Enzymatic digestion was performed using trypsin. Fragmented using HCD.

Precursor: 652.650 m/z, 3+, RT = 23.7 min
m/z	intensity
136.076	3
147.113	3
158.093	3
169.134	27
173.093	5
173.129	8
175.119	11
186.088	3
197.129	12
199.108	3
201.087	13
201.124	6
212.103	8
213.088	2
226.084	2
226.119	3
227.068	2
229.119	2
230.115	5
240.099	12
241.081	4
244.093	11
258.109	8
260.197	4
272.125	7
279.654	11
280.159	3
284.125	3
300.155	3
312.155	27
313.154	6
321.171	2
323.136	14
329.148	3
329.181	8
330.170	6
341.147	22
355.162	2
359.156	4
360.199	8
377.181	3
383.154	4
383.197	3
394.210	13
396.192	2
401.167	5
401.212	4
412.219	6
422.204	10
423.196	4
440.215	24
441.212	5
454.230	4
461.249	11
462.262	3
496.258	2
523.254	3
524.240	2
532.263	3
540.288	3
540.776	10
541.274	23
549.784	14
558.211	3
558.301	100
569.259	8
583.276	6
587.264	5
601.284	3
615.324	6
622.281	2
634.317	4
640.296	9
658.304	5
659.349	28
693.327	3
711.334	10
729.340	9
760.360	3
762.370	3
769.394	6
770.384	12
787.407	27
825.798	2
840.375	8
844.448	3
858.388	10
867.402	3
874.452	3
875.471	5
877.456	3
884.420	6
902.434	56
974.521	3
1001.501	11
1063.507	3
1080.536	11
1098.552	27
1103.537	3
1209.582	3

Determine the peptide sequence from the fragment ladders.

With a charge of 3+, the precursor at m/z 652.650 amounts to 1954.928 Da as a neutral molecule.

y-ion series, C-terminus onward, starting at 19.018 (water plus a proton):
y1 175.119: +156.101 = R
y3 360.199: +185.080 = maybe A + N, or G + Q; order not shown
y4 461.249: +101.050 = T
y5 558.301: +97.052 = P
y6 659.349: +101.048 = T
y7 787.407: +128.058 = Q
y8 902.434: +115.027 = D
y9 1001.501: +99.067 = V
y10 1098.552: +97.051 = P
Spacing between the final y ion and MH+: 857.38 = an unresolved gap

b series, reading in from the N-terminus, initial value a proton (1.007):
b2 258.109: +257.102 = maybe A + W, or C(+57.02) + P, or E + Q; order not shown
b3 359.156: +101.047 = T
b5 587.264: +228.108 = maybe D + L/I, or E + V, or M + P; order not shown
b6 658.304: +71.040 = A
b7 729.340: +71.036 = A
b8 858.388: +129.048 = E

Partial sequence: <gap 257.102>T<gap 228.108>AAEPVDQTPT<gap 185.080>R.

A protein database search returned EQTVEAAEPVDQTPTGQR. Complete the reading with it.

257.102 Da is EQ, whose residues add up to 257.101.
228.108 Da is VE, whose residues add up to 228.111.
185.080 Da is GQ, whose residues add up to 185.080.
Whole peptide: calculated 1954.923 Da, measured 1954.928.

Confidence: 99%
What each peak is: 558.301 [y5] | 902.434 [y8] | 659.349 [y6] | 312.155 [internal PVD] | 787.407 [y7] | 1098.552 [y10] | 169.134 [internal PV-CO] | 440.215 [b4-H2O] | 541.274 [y5-NH3] | 341.147 [b3-H2O] | 549.784 [y10^2] | 201.087 [internal EA] | 394.210 [y7^2] | 770.384 [y7-NH3] | 197.129 [internal PV] | 240.099 [b2-H2O] | 279.654 [y5^2] | 244.093 [internal DQ] | 175.119 [y1] | 461.249 [y4] | 1001.501 [y9] | 1080.536 [y10-H2O] | 858.388 [b8] | 711.334 [b7-H2O] | 540.776 [y10-H2O^2] | 729.340 [b7] | 640.296 [b6-H2O] | 258.109 [b2] | 329.181 [internal QTV] | 840.375 [b8-H2O] | 173.129 [internal TV-CO] | 360.199 [y3] | 569.259 [b5-H2O] | 272.125 [internal EAA] | 884.420 [y8-H2O] | 769.394 [y7-H2O] | 201.124 [internal TV] | 658.304 [b6] | 230.115 [a2] | 587.264 [b5] | 173.093 [internal EA-CO] | 401.167 [internal EAAE] | 359.156 [b3] | 241.081 [b2-NH3] | 540.288 [y5-H2O] | 300.155 [internal VEA] | 1209.582 [y11-H2O] | 186.088 [internal GQ] | 199.108 [internal TP] | 158.093 [y1-NH3] | 321.171 [y6-H2O^2] | 229.119 [internal VE]